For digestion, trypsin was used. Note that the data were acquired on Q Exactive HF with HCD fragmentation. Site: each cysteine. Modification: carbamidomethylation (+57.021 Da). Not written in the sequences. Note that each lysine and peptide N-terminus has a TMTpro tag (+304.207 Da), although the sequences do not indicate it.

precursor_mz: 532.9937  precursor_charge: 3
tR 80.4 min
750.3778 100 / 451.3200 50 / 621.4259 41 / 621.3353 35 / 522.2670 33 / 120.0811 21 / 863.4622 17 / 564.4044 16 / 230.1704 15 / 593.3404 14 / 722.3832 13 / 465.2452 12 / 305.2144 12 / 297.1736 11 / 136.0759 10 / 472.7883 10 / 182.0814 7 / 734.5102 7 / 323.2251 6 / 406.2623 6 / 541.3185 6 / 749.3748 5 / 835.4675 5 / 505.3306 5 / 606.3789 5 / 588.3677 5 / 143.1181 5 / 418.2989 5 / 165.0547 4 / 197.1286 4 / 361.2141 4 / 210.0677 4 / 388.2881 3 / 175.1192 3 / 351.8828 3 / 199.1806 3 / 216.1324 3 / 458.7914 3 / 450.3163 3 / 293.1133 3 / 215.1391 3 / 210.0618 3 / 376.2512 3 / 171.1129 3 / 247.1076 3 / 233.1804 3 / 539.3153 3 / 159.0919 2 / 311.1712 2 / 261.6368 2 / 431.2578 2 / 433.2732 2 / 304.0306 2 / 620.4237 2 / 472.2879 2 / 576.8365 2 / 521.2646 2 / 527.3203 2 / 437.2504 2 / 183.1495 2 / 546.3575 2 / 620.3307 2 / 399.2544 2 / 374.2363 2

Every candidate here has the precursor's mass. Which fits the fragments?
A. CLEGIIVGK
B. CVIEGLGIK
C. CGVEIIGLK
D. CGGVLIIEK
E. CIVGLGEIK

Option C.

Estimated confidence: 0.99
Identified fragments: 451.3200 -> y(1), 564.4044 -> y(2), 621.4259 -> y(3), 734.5102 -> y(4), 465.2452 -> b(1), 522.2670 -> b(2), 621.3353 -> b(3), 750.3778 -> b(4), 863.4622 -> b(5), 437.2504 -> a(1), 593.3404 -> a(3), 722.3832 -> a(4), 835.4675 -> a(5), 527.3203 -> precursor-NH3(3+), 143.1181 -> int. IG-CO, 171.1129 -> int. IG, 305.2144 -> whole tag